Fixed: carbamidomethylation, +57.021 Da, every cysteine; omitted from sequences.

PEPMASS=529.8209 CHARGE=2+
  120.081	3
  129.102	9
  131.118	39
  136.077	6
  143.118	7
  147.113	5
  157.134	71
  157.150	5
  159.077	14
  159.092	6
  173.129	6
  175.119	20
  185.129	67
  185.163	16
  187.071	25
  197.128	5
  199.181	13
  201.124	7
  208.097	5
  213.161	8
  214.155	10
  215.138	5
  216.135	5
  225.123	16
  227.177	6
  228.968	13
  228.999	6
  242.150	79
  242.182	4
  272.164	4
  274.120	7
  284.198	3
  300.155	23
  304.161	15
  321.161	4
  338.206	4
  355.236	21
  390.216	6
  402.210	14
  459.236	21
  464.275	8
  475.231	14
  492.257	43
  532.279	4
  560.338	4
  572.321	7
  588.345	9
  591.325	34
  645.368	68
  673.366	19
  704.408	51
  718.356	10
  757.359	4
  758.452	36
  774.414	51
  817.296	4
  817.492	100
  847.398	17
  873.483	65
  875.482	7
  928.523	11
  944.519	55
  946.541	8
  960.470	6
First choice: LQLIVPGYR (99%)
Mods: none; Mass error: -1.1 ppm; Matched intensity: 33%; Neutral mass: 1057.627 Da; Order taken from the database: L1-Q2, P6-Y8
Peaks accounted for:
175.119,y1
492.257,y4
591.325,y5
704.408,y6
817.492,y7
242.150,b2
355.236,b3
475.231,y4-NH3
928.523,y8-NH3
225.123,b2-NH3
338.206,b3-NH3
214.155,a2
136.077,imm Y

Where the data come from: The sample: organism: Metallosphaera javensis and Candidatus Micrarchaeota ARM-1; material: whole cells; treatment: co-culture with symbiont ARM-1. Proteins were proteolysed with trypsin. Mass spectrometer: Orbitrap Exploris 480. Fragmentation method: HCD.